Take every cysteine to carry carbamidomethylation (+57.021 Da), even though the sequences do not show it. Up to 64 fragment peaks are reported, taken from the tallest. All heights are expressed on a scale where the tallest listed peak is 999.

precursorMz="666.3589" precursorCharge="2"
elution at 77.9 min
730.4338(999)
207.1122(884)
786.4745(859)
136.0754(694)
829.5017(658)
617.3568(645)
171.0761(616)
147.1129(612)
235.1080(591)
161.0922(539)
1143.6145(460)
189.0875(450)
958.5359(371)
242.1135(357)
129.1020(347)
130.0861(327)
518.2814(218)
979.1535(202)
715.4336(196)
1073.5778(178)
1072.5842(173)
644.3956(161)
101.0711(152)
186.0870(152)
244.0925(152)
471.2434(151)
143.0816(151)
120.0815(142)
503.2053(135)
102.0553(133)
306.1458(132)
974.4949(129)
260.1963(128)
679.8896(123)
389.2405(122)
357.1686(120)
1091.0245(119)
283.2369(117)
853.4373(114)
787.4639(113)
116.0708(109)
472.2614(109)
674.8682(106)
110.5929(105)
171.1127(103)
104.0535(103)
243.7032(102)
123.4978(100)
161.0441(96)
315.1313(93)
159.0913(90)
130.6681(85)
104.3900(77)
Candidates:
* TSANEVIVEEIK	99%
Precursor error: +3.9 ppm | Bond coverage: 10 of 11 | Protein's organism: Homo sapiens
Annotation: y1 = 147.1129, y2 = 260.1963, y3 = 389.2405, y4 = 518.2814, y5 = 617.3568, y6 = 730.4338, y7 = 829.5017, y8 = 958.5359, y9 = 1072.5842, y10 = 1143.6145, b2 = 189.0875, b5 = 503.2053, y1-H2O = 129.1020, y1-NH3 = 130.0861, b2-H2O = 171.0761, b3-H2O = 242.1135, a2 = 161.0922, internal AN = 186.0870, internal NE = 244.0925, internal ANE = 315.1313, internal IVEE = 471.2434, Imm-E = 102.0553

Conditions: Source species: Homo sapiens. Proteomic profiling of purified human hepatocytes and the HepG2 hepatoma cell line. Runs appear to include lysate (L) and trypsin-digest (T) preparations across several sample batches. Sample conditions: method: Q Exactive, LC-MS/MS. Fragmentation by HCD.